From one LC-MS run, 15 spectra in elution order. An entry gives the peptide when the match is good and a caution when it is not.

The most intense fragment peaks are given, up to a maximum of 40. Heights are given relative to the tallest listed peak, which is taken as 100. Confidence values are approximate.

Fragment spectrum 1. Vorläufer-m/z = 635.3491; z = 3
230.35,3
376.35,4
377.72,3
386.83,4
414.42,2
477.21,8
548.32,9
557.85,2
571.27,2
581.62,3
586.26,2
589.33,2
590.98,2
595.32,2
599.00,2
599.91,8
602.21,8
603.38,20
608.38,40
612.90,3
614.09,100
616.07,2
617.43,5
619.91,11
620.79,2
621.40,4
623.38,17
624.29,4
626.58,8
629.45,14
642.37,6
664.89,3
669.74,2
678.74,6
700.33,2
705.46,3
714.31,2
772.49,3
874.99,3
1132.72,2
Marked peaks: 376.35 is y1 +K[TMT6plex], 477.21 is y2 +T, 548.32 is y3 +A, 772.49 is y5 +HS, 386.83 is y5^2, 603.38 is y9^2, 414.42 is b2 +[TMT6plex]-AL, 642.37 is b4 +LD, 1132.72 is b9, 678.74 is b11^2 +HS, 714.31 is b12^2 +A, 617.43 is y4-18, 626.58 is b10-18^2, 705.46 is b12-18^2, 629.45 is precursor-18^3
ID: [TMT6plex]-ALLDGM[Oxidation]ATNHSATK[TMT6plex] (99%)

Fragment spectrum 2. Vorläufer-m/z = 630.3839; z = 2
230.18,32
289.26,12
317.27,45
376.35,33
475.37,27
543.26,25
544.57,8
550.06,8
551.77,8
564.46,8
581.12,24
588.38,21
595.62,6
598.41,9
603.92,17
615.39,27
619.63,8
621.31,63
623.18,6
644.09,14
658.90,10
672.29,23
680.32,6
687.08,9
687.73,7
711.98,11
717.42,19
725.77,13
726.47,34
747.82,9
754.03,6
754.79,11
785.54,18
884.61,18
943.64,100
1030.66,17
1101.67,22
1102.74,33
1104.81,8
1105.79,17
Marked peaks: 376.35 is y1 +K[TMT6plex], 475.37 is y2 +V, 588.38 is y3 +I, 717.42 is y4 +E, 943.64 is y6 +PE, 317.27 is b1 +[TMT6plex]-S, 543.26 is b3 +PE, 672.29 is b4 +E, 785.54 is b5 +I, 884.61 is b6 +V, 289.26 is a1, 621.31 is precursor-18^2
ID: [TMT6plex]-SPEEIVK[TMT6plex] (98%)

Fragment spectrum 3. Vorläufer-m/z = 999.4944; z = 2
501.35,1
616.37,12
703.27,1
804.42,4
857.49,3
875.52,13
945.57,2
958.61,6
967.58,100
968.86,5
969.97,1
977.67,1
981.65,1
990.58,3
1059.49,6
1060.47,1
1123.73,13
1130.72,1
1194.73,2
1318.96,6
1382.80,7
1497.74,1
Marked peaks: 1123.73 is y10, 1382.80 is y13 +STA, 501.35 is b3 +[TMT6plex]-GTI, 616.37 is b4 +D, 804.42 is b6 +ST, 875.52 is b7 +A, 857.49 is b7-18, 990.58 is precursor-18^2
ID: [TMT6plex]-GTIDSTAPPNASSM[Oxidation]TFR (90%)

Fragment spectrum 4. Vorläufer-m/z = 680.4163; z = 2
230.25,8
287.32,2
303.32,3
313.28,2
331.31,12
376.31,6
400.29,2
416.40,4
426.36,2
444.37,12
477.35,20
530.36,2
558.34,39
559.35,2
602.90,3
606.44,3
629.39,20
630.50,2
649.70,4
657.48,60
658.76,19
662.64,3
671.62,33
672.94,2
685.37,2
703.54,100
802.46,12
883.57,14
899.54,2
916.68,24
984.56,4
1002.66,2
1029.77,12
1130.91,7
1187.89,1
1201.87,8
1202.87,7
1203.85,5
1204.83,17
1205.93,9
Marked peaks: 376.31 is y1 +K[TMT6plex], 477.35 is y2 +T, 606.44 is y3 +E, 703.54 is y4 +P, 802.46 is y5 +V, 916.68 is y6 +N, 1029.77 is y7 +I, 331.31 is b1 +[TMT6plex]-T, 444.37 is b2 +I, 558.34 is b3 +N, 657.48 is b4 +V, 883.57 is b6 +PE, 984.56 is b7 +T, 685.37 is y4-18, 899.54 is y6-17, 426.36 is b2-18, 303.32 is a1, 416.40 is a2, 530.36 is a3, 629.39 is a4, 671.62 is precursor-18^2, 559.35 is b3+i
ID: [TMT6plex]-TINVPETK[TMT6plex] (99%)

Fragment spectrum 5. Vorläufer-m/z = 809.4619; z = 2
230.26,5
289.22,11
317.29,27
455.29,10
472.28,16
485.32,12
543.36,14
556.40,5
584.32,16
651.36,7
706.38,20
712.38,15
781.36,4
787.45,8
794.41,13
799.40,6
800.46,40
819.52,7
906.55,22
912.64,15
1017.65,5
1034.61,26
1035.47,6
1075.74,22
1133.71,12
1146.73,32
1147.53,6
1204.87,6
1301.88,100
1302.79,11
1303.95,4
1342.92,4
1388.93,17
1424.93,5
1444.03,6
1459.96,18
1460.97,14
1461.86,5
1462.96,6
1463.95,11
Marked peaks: 472.28 is y4, 543.36 is y5 +A, 706.38 is y6 +Y, 819.52 is y7 +L, 906.55 is y8 +S, 1034.61 is y9 +Q, 1133.71 is y10 +V, 1204.87 is y11 +A, 1301.88 is y12 +P, 651.36 is y12^2, 317.29 is b1 +[TMT6plex]-S, 485.32 is b3 +PA, 584.32 is b4 +V, 712.38 is b5 +Q, 799.40 is b6 +S, 912.64 is b7 +L, 1075.74 is b8 +Y, 1146.73 is b9 +A, 1342.92 is b11 +PV, 1444.03 is b12 +T, 455.29 is y4-17, 1017.65 is y9-17, 781.36 is b6-18, 289.22 is a1, 556.40 is a4, 800.46 is precursor-18^2, 1035.47 is y9+i, 1147.53 is b9+i, 1302.79 is y12+i
ID: [TMT6plex]-SPAVQSLYAPVTR (99%)

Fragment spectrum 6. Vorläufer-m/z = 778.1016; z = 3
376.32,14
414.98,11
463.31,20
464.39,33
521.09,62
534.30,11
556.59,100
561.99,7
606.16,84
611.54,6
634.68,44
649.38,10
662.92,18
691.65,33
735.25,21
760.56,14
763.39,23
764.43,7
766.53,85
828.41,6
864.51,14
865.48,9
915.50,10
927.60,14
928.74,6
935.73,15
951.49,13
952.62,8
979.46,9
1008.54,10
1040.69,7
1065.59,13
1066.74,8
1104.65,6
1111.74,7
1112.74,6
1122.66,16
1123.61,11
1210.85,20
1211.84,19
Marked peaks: 376.32 is y1 +K[TMT6plex], 463.31 is y2 +S, 534.30 is y3 +A, 649.38 is y4 +D, 763.39 is y5 +N, 864.51 is y6 +T, 951.49 is y7 +S, 1008.54 is y8 +G, 1065.59 is y9 +G, 1122.66 is y10 +G, 561.99 is y10^2, 828.41 is b6, 414.98 is b6^2, 927.60 is b7 +V, 464.39 is b7^2, 1040.69 is b8 +L, 521.09 is b8^2, 1111.74 is b9 +A, 556.59 is b9^2, 1210.85 is b10 +V, 606.16 is b10^2, 634.68 is b11^2 +G, 662.92 is b12^2 +G, 691.65 is b13^2 +G, 735.25 is b14^2 +S, 935.73 is b18^2, 979.46 is b19^2 +S, 1104.65 is y10-18, 764.43 is y5+i, 865.48 is y6+i, 928.74 is b7+i, 952.62 is y7+i, 1066.74 is y9+i, 1112.74 is b9+i, 1123.61 is y10+i, 1211.84 is b10+i
ID: [TMT6plex]-TQGIQAVLAVGGGSTNDASK[TMT6plex] (90%); or [TMT6plex]-SQGIQAILAVGGGSTNDASK[TMT6plex] (10%)

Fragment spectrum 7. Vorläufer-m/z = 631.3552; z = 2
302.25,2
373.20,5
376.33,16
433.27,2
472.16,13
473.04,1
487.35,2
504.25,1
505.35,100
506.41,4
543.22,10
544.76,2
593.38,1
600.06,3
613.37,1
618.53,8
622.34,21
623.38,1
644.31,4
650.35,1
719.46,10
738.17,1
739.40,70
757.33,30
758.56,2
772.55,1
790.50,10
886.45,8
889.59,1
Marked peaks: 376.33 is y1 +K[TMT6plex], 505.35 is y2 +E, 618.53 is y3 +I, 719.46 is y4 +T, 790.50 is y5 +A, 373.20 is b3 +[Acetyl]-MQA, 472.16 is b4 +V, 543.22 is b5 +A, 644.31 is b6 +T, 757.33 is b7 +I, 886.45 is b8 +E, 487.35 is y2-18, 739.40 is b7-18, 622.34 is precursor-18^2, 473.04 is b4+i, 506.41 is y2+i
ID: [Acetyl]-MQAVATIEK[TMT6plex] (99%)

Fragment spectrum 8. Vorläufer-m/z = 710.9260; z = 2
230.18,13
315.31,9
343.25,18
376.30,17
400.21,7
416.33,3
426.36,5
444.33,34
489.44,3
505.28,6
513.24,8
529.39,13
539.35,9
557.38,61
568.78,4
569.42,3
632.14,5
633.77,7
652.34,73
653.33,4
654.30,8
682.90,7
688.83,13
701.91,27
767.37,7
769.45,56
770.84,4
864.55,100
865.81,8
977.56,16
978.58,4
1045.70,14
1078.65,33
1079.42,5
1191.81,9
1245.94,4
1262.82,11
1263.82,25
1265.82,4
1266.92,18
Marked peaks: 376.30 is y1 +K[TMT6plex], 505.28 is y2 +E, 652.34 is y3 +F, 767.37 is y4 +D, 864.55 is y5 +P, 977.56 is y6 +L, 489.44 is y6^2, 1078.65 is y7 +T, 343.25 is b1 +[TMT6plex]-L, 444.33 is b2 +T, 557.38 is b3 +L, 654.30 is b4 +P, 769.45 is b5 +D, 1045.70 is b7 +FE, 426.36 is b2-18, 539.35 is b3-18, 315.31 is a1, 416.33 is a2, 529.39 is a3, 701.91 is precursor-18^2, 653.33 is y3+i, 978.58 is y6+i
ID: [TMT6plex]-LTLPDFEK[TMT6plex] (99%)

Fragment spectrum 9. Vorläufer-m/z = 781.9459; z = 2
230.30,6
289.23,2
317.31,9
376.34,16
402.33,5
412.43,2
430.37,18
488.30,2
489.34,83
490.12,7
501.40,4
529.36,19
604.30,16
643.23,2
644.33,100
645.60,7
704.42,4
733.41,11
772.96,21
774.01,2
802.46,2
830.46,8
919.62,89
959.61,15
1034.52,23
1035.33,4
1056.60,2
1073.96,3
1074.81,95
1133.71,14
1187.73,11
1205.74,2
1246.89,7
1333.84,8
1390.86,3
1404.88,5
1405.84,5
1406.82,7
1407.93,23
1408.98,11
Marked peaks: 376.34 is y1 +K[TMT6plex], 489.34 is y2 +I, 604.30 is y3 +D, 733.41 is y4 +E, 919.62 is y5 +W, 1034.52 is y6 +D, 1133.71 is y7 +V, 1246.89 is y8 +L, 317.31 is b1 +[TMT6plex]-S, 430.37 is b2 +L, 529.36 is b3 +V, 644.33 is b4 +D, 830.46 is b5 +W, 959.61 is b6 +E, 1074.81 is b7 +D, 1187.73 is b8 +I, 412.43 is b2-18, 1056.60 is b7-18, 289.23 is a1, 402.33 is a2, 501.40 is a3, 802.46 is a5, 772.96 is precursor-18^2, 1035.33 is y6+i
ID: [TMT6plex]-SLVDWEDIK[TMT6plex] (99%)

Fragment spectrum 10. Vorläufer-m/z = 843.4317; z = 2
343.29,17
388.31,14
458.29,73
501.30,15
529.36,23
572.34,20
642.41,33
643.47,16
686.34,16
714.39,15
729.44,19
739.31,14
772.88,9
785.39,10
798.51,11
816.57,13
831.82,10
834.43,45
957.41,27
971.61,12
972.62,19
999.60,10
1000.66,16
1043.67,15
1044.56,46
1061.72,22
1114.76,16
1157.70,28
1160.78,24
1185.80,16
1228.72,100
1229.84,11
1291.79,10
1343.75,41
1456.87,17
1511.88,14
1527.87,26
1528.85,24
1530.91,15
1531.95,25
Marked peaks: 739.31 is y7, 957.41 is y9 +SM, 1044.56 is y10 +S, 1157.70 is y11 +L, 1228.72 is y12 +A, 1343.75 is y13 +D, 343.29 is b1 +[TMT6plex]-L, 458.29 is b2 +D, 529.36 is b3 +A, 642.41 is b4 +L, 729.44 is b5 +S, 816.57 is b6 +S, 1061.72 is b9 +MGG, 1160.78 is b10 +V, 1291.79 is b11 +M, 1511.88 is b13 +GY, 798.51 is b6-18, 1043.67 is b9-18, 501.30 is a3, 834.43 is precursor-18^2, 643.47 is b4+i, 1229.84 is y12+i
ID: [TMT6plex]-LDALSSMGGVMGYR (99%)

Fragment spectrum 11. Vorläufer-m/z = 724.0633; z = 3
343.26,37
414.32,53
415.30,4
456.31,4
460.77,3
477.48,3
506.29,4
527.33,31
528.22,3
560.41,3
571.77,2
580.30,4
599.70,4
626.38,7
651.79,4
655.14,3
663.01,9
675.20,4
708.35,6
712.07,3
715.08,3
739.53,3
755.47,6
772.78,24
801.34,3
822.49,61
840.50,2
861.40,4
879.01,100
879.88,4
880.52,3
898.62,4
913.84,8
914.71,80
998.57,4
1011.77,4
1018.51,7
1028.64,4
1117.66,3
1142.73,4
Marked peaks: 414.32 is y4, 527.33 is y5 +I, 626.38 is y6 +V, 755.47 is y7 +E, 1028.64 is y9 +C[Carbamidomethyl]L, 580.30 is y10^2 +M, 456.31 is b2 +[TMT6plex]-LL, 898.62 is b7, 1142.73 is b9 +IM, 651.79 is b10^2 +C[Carbamidomethyl], 772.78 is b12^2 +LE, 879.01 is b14^2 +VI, 998.57 is b17^2 +APA, 880.52 is b7-18, 343.26 is y3 or b1, 822.49 is y15^2 or b13^2, 914.71 is b15^2 or y17^2, 415.30 is y4+i, 528.22 is y5+i
ID: [TMT6plex]-LLAPGGC[Carbamidomethyl]IMC[Carbamidomethyl]LEVIAPAR (99%)

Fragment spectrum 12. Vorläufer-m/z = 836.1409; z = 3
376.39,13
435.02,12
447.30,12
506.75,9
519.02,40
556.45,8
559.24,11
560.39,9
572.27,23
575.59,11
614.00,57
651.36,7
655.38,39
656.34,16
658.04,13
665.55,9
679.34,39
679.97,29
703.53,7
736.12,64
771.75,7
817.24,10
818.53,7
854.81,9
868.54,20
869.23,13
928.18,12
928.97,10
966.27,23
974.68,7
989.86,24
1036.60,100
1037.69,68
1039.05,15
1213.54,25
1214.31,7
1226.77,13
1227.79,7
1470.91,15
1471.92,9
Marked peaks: 559.24 is y4, 771.75 is y6 +LV, 868.54 is y7 +P, 435.02 is y7^2, 1036.60 is y9 +PA, 519.02 is y9^2, 575.59 is y10^2 +L, 655.38 is b4, 556.45 is b8^2, 1226.77 is b9 +D, 614.00 is b9^2, 679.34 is b10^2 +M, 1470.91 is b11 +L, 736.12 is b11^2, 974.68 is b16^2, 656.34 is b4+i, 1037.69 is y9+i, 1227.79 is b9+i, 1471.92 is b11+i
ID: [TMT6plex]-ALLQPPYVDMLPAPLVQQQR (90%)

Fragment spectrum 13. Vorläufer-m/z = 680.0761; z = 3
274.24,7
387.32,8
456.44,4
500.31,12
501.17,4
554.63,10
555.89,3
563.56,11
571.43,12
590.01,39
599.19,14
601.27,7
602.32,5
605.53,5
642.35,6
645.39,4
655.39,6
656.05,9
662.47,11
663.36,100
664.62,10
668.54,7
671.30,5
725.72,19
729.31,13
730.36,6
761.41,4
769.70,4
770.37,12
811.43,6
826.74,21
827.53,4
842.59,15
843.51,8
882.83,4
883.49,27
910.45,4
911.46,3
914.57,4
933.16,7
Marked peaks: 274.24 is y2 +VR, 387.32 is y3 +L, 500.31 is y4 +I, 571.43 is y5 +A, 642.35 is y6 +A, 729.31 is y7 +S, 842.59 is y8 +L, 601.27 is b3 +[TMT6plex]-EEI, 811.43 is b5 +PI, 910.45 is b6 +V, 563.56 is b8^2 +NT, 599.19 is b9^2 +A, 655.39 is b10^2 +L, 770.37 is b13^2 +SAA, 826.74 is b14^2 +I, 883.49 is b15^2 +L, 590.01 is b9-18^2, 501.17 is y4+i, 730.36 is y7+i, 843.51 is y8+i
ID: [TMT6plex]-EEIPIVNTALSAAILVR (99%)

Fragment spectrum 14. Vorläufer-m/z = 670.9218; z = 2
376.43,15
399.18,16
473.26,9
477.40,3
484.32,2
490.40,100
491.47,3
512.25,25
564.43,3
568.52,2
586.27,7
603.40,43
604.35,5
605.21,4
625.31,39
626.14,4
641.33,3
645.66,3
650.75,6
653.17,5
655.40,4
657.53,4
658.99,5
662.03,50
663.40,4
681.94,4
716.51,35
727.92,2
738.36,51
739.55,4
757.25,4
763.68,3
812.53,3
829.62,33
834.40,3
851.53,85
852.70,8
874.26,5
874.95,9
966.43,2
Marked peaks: 376.43 is y1 +K[TMT6plex], 477.40 is y2 +T, 851.53 is y5 +NLF, 490.40 is b2 +[TMT6plex]-FL, 473.26 is b2-17, 586.27 is b3-18, 662.03 is precursor-18^2, 491.47 is b2+i, 852.70 is y5+i
ID: [TMT6plex]-FLNLFTK[TMT6plex] (75%); or [TMT6plex]-FLLNFTK[TMT6plex] (5%)

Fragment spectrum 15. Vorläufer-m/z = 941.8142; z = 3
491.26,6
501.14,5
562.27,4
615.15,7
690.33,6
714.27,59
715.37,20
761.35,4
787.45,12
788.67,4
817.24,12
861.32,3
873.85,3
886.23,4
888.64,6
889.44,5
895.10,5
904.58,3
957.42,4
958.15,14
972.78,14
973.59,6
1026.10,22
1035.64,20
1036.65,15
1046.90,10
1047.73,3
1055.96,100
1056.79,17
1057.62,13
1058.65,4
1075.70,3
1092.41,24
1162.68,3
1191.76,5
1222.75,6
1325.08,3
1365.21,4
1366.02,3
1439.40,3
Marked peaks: 690.33 is y6, 787.45 is y7 +P, 888.64 is y8 +T, 1035.64 is y9 +F, 817.24 is y15^2, 957.42 is y18^2 +PAL, 1055.96 is y20^2 +PV, 501.14 is b4, 615.15 is b5 +N, 714.27 is b6 +V, 1191.76 is b11, 895.10 is b17^2, 1325.08 is b25^2, 1046.90 is y20-18^2 or y20-17^2, 715.37 is b6+i, 1036.65 is y9+i
ID: [Acetyl]-AEEENVPVPALPEGQSVFTPMVATLR (90%)

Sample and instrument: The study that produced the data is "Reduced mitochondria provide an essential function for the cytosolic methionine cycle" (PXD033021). Species sampled: Paratrimastix pyriformis. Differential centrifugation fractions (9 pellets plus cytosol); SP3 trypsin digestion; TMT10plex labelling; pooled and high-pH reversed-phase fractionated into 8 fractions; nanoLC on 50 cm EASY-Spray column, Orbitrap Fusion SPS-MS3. Sample conditions: material: cells; tmt channels: differential centrifugation subcellular fractions (LOPIT). Proteins were cut into peptides with trypsin. Spectra were acquired by CID fragmentation; the instrument was Orbitrap Fusion. MS2 resolution: low (0.5 m/z tolerance).